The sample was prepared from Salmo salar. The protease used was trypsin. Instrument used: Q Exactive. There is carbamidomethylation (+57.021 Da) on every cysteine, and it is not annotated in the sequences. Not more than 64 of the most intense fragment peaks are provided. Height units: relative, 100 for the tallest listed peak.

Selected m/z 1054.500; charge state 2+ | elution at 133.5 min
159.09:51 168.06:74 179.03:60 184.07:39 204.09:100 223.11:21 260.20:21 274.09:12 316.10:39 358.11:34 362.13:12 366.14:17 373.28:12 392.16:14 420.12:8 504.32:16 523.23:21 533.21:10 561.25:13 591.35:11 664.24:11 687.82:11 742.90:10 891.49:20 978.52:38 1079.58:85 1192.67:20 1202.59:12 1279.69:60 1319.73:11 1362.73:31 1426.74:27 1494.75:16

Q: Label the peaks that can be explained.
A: {"260.20": "y2", "373.28": "y3", "504.32": "y4", "591.35": "y5", "891.49": "y8", "978.52": "y9", "1079.58": "y10", "1192.67": "y11", "1279.69": "y12", "1426.74": "y13", "1362.73": "y13-CH4SO", "533.21": "b5-H2O", "664.24": "b6-H2O", "223.11": "a2", "159.09": "imm. W"}

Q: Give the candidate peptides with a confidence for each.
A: SYGGWMM(+15.99)SLTSSVNSMLLK [high]

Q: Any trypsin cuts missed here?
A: None present.